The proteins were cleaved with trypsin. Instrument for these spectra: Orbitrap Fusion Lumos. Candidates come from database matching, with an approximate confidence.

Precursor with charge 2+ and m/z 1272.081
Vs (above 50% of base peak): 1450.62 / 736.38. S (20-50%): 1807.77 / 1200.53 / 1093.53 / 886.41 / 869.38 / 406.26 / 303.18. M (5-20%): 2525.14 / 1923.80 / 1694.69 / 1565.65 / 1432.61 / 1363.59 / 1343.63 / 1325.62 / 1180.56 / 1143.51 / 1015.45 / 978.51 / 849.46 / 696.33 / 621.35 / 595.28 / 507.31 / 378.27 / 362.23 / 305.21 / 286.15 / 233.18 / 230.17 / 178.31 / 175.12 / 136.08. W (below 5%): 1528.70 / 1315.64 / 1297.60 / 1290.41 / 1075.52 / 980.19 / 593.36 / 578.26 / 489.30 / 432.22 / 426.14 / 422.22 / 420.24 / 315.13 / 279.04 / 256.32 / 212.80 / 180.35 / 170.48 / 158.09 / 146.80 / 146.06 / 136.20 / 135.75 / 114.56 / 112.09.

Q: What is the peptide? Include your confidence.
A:
  (+304.21)-TTNDLEDSYGQEW(+3.99)TYEQR (strong)

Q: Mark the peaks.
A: 112.09: R-NH3 immonium, 136.08: Y immonium, 158.09: y1-NH3, 175.12: y1, 286.15: y2-NH3, 303.18: y2, 305.21: intact tag, 315.13: GQE internal, 378.27: a1, 406.26: b1, 432.22: y3, 489.30: b2-H2O, 507.31: b2, 578.26: y4-NH3, 593.36: a3, 595.28: y4, 621.35: b3, 696.33: y5, 736.38: b4, 849.46: b5, 869.38: y6-NH3, 886.41: y6, 978.51: b6, 1015.45: y7, 1075.52: b7-H2O, 1093.53: b7, 1143.51: y8, 1180.56: b8, 1200.53: y9, 1315.64: a9, 1325.62: b9-H2O, 1343.63: b9, 1363.59: y10, 1432.61: y11-H2O, 1450.62: y11, 1528.70: b11, 1565.65: y12, 1694.69: y13, 1807.77: y14

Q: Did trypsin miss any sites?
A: Zero missed sites.

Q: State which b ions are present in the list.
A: b1, b2, b3, b4, b5, b6, b7, b8, b9 and b11.